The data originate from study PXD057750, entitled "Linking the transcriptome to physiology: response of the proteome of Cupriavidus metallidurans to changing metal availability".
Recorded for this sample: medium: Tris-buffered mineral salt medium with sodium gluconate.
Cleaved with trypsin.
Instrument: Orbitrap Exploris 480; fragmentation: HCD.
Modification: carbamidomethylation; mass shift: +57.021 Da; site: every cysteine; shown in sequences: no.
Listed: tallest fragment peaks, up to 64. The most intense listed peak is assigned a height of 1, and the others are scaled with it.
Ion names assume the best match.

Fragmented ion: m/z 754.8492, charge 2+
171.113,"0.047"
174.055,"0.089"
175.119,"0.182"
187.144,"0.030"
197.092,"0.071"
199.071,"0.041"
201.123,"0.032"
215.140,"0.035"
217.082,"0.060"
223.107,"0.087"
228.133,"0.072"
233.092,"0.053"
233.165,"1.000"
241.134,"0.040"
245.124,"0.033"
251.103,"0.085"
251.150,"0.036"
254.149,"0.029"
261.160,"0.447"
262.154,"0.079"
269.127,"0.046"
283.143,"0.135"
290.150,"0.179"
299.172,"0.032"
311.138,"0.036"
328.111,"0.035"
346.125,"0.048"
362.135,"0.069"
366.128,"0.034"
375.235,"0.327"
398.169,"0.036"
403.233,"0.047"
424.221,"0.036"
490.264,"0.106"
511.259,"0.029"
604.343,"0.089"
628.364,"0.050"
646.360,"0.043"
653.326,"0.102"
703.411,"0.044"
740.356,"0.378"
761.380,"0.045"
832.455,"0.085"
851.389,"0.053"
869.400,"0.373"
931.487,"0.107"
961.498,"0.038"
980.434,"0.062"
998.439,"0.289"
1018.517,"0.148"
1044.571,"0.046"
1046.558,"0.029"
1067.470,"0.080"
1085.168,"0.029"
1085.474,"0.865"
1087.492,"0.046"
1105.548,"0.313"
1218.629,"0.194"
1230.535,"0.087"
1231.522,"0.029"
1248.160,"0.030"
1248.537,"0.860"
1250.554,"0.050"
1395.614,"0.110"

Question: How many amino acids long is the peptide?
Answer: Number of residues: 12.

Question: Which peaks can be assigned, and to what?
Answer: y1 at 175.119, int. SE-H2O at 199.071, int. LS at 201.123, int. SE at 217.082, int. YS-CO at 223.107, int. YS-H2O at 233.092, a2 at 233.165, y2-NH3 at 245.124, int. YS at 251.103, b2 at 261.160, int. FY-CO at 283.143, int. FY at 311.138, int. SEE-H2O at 328.111, int. SEE at 346.125, int. SYD at 366.128, y3 at 375.235, int. FYS at 398.169, b3 at 424.221, y4 at 490.264, b4 at 511.259, y5 at 653.326, y6 at 740.356, y7-H2O at 851.389, y7 at 869.400, y8-H2O at 980.434, y8 at 998.439, y9-H2O at 1067.470, y9 at 1085.474, y10-H2O at 1230.535, y10-NH3 at 1231.522, y10 at 1248.537, y11 at 1395.614

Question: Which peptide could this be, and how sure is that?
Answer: LFYSEESYDLSR - very strong, 99%